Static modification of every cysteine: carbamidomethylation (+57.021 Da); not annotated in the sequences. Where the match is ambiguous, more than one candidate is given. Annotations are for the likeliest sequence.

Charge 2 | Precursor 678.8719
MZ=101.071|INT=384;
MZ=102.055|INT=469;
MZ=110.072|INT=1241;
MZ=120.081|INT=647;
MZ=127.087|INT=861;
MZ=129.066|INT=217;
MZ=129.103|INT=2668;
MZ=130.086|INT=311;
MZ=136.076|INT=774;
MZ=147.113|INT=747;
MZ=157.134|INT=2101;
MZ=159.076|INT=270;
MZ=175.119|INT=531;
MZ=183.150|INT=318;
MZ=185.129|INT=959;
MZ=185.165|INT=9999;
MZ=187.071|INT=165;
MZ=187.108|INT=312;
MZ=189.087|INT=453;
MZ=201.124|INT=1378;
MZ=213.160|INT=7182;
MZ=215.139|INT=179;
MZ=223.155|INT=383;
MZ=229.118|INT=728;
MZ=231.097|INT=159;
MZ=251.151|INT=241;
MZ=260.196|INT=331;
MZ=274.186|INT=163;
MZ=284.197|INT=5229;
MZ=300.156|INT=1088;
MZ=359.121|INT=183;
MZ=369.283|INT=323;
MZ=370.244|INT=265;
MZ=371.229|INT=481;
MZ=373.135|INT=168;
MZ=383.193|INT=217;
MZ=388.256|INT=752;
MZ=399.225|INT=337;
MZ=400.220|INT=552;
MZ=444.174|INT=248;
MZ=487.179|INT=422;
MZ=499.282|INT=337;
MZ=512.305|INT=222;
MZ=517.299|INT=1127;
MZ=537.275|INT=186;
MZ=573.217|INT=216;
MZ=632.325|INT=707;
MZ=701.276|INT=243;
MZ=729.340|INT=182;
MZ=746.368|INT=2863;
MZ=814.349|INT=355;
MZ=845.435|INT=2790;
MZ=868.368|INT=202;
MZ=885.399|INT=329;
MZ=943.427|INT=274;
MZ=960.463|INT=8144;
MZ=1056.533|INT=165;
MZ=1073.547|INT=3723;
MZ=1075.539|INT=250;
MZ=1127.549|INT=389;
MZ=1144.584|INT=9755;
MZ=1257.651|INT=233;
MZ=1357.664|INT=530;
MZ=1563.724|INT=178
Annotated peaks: 147.113 = y1 +K, 260.196 = y2 +L, 388.256 = y3 +Q, 517.299 = y4 +E, 632.325 = y5 +D, 746.368 = y6 +N, 845.435 = y7 +V, 960.463 = y8 +D, 1073.547 = y9 +L, 537.275 = y9++, 1144.584 = y10 +A, 213.160 = b2 +VI, 284.197 = b3 +A, 512.305 = b5 +LD, 129.103 = y1-H2O, 130.086 = y1-NH3, 370.244 = y3-H2O, 371.229 = y3-NH3, 499.282 = y4-H2O, 729.340 = y6-NH3, 1127.549 = y10-NH3, 185.165 = a2, 157.134 = internal-IA-CO, 185.129 = internal-IA, 201.124 = internal-LD-CO, 229.118 = internal-LD, 300.156 = internal-ALD, 359.121 = internal-NDE, 373.135 = internal-DEQ, 399.225 = internal-ALDV, 444.174 = internal-DVND, 487.179 = internal-NDEQ, 101.071 = imm Q, 102.055 = imm E
Peptide: VIALDVNDEQLK - 50% or VIAIDVNDEQLK - 50%
Leucine and isoleucine cannot be told apart here.
Precursor neutral mass: 1355.729 Da

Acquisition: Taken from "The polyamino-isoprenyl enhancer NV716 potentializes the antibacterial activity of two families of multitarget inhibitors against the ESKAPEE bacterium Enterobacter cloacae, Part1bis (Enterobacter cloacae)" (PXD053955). The origin of the sample is Enterobacter cloacae. The sample: strain: ATCC 23355; material: cell lysate; extract: streptavidin enrichment of click-labelled proteins. The proteins underwent trypsin digestion. Mass spectrometer: Q Exactive Plus. Fragment m/z values are singly charged equivalents where a charge could be assigned, and as recorded otherwise.